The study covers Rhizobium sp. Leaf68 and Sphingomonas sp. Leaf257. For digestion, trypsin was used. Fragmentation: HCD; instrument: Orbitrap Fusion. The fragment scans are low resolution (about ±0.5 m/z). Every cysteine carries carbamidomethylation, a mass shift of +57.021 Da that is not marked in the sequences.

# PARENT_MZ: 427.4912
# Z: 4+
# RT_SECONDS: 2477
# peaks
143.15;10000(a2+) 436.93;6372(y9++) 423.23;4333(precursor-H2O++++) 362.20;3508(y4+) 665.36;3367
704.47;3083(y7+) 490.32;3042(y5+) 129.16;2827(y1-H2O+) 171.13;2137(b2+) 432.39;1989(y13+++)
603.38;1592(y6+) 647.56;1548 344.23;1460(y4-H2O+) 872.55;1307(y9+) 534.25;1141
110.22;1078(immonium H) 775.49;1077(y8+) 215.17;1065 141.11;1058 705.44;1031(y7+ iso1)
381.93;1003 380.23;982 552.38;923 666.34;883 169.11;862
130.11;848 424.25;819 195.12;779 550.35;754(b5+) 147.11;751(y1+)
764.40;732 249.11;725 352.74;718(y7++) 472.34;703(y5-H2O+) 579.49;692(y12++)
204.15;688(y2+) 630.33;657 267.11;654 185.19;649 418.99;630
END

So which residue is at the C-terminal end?
Residue: lysine (K).

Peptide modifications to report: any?
No reportable modification.

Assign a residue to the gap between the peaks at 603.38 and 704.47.
The two peaks differ by 101.09; this matches threonine (T), residue mass 101.05.

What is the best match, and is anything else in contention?
1. AVLEHGLDPATIKGTGK [99%]

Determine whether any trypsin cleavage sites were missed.
Yes: after K13 (1 in all).

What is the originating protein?
Dihydrolipoyllysine-residue succinyltransferase component of 2-oxoglutarate dehydrogenase complex (NS258_14230, A0A147J674, Sphingomonas sanguinis), residues 127 to 143 (other genes whose proteins hold it: 3).

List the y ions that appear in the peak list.
y1, y2, y4, y5, y6, y7, y8, y9, y12 and y13.